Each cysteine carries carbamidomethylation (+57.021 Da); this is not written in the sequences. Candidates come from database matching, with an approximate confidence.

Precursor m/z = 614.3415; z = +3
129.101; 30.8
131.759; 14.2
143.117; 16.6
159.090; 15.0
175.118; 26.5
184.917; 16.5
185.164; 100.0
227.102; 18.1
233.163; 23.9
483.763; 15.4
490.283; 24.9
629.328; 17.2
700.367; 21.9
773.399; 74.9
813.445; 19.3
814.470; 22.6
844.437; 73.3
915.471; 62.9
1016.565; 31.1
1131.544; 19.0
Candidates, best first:
  MAEAILLAIAAGPETLEK (0.90)
Formula: C82H141N19O26S
Cleavages seen: 6 of 17
Neutral mass: 1840.003 Da
Stretches of unproven order: M1-L6, L7-A8, G12-E14, T15-K18
Labelled peaks:
ion	m/z
y4	490.283
y7	773.399
y8	844.437
y9	915.471
b6	629.328
b8	813.445
y1-H2O	129.101
PE internal	227.102

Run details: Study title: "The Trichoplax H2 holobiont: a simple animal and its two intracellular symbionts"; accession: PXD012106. Sample species: Trichoplax sp. H2. The sample: material: whole animals. Protein digestion was performed with trypsin. Run on Q Exactive, fragmented with HCD.